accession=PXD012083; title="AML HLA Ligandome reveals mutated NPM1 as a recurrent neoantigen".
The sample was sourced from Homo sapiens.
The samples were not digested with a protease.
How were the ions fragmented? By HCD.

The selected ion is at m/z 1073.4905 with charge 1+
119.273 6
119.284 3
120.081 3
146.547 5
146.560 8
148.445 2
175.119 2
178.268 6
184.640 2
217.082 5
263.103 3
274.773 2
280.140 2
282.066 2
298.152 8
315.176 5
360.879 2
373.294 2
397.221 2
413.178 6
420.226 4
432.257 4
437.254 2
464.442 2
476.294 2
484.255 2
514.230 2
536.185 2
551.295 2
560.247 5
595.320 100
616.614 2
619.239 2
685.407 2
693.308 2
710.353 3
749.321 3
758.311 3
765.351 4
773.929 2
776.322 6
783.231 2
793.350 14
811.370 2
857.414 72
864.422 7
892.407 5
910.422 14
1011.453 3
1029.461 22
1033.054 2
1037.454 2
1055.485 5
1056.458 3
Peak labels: y3 +RVY = 437.254, y5 +GT = 595.320, y6 +D = 710.353, y7 +F = 857.414, b2 +TD = 217.082, b7 = 793.350, b8 +V = 892.407, y6-NH3 = 693.308, b6-H2O = 619.239, b7-NH3 = 776.322, a7 = 765.351, a8 = 864.422, precursor-H2O = 1055.485, precursor-NH3 = 1056.458, int DF = 263.103, int GTR = 315.176, imm F = 120.081
Interpretation: TDFDGTRVY
Probability correct: 99%
Formula: C47H68N12O17
Calculated mass: 1072.4825 Da
Mass error: +0.6 ppm
Matched intensity: 63%
Backbone bonds with an ion: 6 of 8
Order not fixed by the main ion series: T1-D2, G5-T6